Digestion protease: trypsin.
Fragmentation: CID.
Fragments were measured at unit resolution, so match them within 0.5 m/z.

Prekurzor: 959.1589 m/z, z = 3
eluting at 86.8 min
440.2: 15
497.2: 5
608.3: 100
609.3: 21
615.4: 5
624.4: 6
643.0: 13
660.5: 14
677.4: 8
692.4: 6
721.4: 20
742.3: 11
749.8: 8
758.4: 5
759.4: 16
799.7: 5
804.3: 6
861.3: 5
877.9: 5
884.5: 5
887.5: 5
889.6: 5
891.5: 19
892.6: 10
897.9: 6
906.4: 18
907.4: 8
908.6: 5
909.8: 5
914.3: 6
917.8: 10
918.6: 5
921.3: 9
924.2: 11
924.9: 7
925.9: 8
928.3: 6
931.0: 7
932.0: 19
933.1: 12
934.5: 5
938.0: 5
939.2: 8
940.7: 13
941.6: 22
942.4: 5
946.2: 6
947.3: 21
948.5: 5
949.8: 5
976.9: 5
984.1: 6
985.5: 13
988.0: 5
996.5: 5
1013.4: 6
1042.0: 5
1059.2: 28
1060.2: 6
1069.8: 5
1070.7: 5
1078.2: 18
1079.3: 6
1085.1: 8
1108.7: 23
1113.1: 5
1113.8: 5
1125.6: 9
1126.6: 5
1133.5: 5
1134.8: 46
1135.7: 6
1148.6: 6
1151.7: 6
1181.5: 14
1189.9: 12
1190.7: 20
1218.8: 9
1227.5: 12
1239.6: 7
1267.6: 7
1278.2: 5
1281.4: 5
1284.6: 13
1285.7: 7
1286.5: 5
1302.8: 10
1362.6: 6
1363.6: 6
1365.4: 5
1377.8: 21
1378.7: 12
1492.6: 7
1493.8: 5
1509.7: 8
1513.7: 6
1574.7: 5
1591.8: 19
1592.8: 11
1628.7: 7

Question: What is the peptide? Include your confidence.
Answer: LVNAVYVFGDSLVDVGNNDYLPAPAPR (confidence 99%)

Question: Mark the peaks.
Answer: y4 at 440.2, y6 at 608.3, y7 at 721.4, y8 at 884.5, y11 at 1227.5, y12 at 1284.6, y12²⁺ at 643.0, y13²⁺ at 692.4, y14²⁺ at 749.8, y19²⁺ at 985.5, y20²⁺ at 1059.2, y21²⁺ at 1108.7, y22²⁺ at 1189.9, y23²⁺ at 1239.6, b5 at 497.2, b6 at 660.5, b7 at 759.4, b8 at 906.4, b13 at 1377.8, b14 at 1492.6, b15 at 1591.8, b19²⁺ at 996.5, b20²⁺ at 1078.2, b21²⁺ at 1134.8, b23²⁺ at 1218.8, b25²⁺ at 1302.8, b21-H2O²⁺ at 1125.6, y22-NH3²⁺ or y22-H2O²⁺ at 1181.5, y6 isotope at 609.3, b8 isotope at 907.4, y12 isotope at 1285.7, b13 isotope at 1378.7, b14 isotope at 1493.8, b15 isotope at 1592.8

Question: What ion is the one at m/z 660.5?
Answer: m/z 660.5 is labelled b6, which refers to the first 6 residues (LVNAVY), charge 1+.

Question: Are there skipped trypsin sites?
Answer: No missed cleavages.